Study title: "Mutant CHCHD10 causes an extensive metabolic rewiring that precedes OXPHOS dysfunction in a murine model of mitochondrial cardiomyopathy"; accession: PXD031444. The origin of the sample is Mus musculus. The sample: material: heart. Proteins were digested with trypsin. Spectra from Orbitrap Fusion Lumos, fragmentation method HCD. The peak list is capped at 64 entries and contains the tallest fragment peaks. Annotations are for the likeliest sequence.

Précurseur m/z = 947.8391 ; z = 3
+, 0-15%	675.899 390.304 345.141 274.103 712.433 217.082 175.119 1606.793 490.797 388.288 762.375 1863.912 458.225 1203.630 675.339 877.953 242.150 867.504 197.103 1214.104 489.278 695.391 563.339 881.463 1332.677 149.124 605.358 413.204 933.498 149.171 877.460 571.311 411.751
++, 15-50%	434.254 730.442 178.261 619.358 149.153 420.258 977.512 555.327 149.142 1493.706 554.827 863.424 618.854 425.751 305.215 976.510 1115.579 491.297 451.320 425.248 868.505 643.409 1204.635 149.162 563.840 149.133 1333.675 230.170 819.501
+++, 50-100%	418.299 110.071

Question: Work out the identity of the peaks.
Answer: y1 = 175.12; y4 = 489.28; y6 = 675.34; y7 = 762.38; y8 = 863.42; y9 = 976.51; y11 = 1203.63; y12 = 1332.68; b1 = 418.30; b3 = 643.41; b4 = 730.44; b5 = 867.50; b5²⁺ = 434.25; b6²⁺ = 490.80; b7²⁺ = 554.83; b8²⁺ = 618.85; b13²⁺ = 933.50; b4-H2O = 712.43; b5-H2O²⁺ = 425.25; a1 = 390.30; int. IQ = 242.15; int. SGE = 274.10; immonium H = 110.07; intact tag = 305.22; b7²⁺ iso1 = 555.33

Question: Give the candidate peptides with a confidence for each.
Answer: [+304.2071]-IPQSHIQQIC[+57.0215]ENILTSGENLSR
P(correct): 99%